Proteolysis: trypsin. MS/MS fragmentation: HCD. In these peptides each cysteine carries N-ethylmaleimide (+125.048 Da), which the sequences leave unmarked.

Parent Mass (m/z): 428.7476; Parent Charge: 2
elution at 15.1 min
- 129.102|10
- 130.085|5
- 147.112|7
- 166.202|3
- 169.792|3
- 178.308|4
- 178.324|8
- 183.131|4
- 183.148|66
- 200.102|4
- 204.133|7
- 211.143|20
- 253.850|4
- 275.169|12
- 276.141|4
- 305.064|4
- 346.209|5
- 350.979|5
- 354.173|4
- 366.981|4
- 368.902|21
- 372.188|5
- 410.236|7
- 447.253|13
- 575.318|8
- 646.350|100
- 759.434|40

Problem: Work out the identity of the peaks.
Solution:
147.112  y1 +K
204.133  y2 +G
275.169  y3 +A
346.209  y4 +A
447.253  y5 +T
575.318  y6 +Q
646.350  y7 +A
759.434  y8 +L
211.143  b2 +PL
410.236  b4 +AQ
129.102  y1-H2O
130.085  y1-NH3
183.148  a2
200.102  internal-AQ
372.188  internal-AQTA

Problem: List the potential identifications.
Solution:
#1 PLAQTAAGK, 0.99

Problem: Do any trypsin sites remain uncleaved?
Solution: No, none.

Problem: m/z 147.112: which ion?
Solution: The peak at m/z 147.112 is assigned to y1, which represents the last residue (K), charge 1+.

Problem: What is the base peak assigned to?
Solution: m/z 646.350 is identified as y7, representing the last 7 residues (AQTAAGK), charge 1+.